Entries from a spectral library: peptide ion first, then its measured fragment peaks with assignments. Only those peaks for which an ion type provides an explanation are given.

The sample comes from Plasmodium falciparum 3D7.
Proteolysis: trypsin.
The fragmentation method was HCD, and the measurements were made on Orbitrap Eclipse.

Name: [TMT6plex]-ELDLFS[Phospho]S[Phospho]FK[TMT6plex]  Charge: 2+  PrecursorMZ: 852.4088
120.081 , 22.4 [Imm-F] | 230.170 , 100.0 [intact tag] | 331.217 , 11.3 [a1] | 359.213 , 22.9 [b1] | 376.276 , 33.4 [y1]
472.297 , 5.0 [b2] | 523.345 , 6.0 [y2] | 587.324 , 50.4 [b3] | 592.366 , 3.2 [y3-H3PO4] | 700.408 , 15.8 [b4]
847.476 , 9.6 [b5]
Assignment confidence: 99%